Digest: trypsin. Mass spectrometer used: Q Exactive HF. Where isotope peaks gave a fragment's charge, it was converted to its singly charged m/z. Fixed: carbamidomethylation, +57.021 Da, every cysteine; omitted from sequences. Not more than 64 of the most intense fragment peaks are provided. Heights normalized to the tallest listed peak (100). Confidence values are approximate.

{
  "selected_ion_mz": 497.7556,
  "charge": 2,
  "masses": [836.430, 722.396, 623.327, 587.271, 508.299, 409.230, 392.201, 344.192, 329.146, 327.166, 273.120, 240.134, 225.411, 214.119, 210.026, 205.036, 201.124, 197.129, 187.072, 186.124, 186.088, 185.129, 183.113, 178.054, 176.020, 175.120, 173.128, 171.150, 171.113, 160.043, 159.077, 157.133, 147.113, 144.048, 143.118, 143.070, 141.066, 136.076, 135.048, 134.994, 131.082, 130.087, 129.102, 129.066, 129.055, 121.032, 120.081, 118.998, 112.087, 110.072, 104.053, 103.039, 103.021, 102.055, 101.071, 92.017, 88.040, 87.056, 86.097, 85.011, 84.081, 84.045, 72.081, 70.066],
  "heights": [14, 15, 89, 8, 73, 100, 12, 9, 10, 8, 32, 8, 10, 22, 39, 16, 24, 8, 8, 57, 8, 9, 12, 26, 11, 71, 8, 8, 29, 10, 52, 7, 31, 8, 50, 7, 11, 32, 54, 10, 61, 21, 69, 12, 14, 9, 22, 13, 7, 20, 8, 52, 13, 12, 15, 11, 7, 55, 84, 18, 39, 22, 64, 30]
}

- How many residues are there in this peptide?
  The peptide has 9 residues.

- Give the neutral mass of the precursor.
  Mass (neutral) 993.497 Da, computed as (m/z − 1.00728) × 2.

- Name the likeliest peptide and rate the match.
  {"SANVDVPHR": 0.99}

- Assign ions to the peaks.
  imm(P): 70.066
imm(V): 72.081
imm(N): 87.056
imm(D): 88.040
imm(H): 110.072
imm(R-NH3): 112.087
a2: 131.082
b2-H2O: 141.066
b2: 159.077
y1: 175.120
b3: 273.120
int(NVD): 329.146
y3-NH3: 392.201
y3: 409.230
y4: 508.299
y5: 623.327
y6: 722.396

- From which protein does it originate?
  Glucose-6-phosphate 1-dehydrogenase (ZWF1, P11412, Saccharomyces cerevisiae), residues 114 to 122.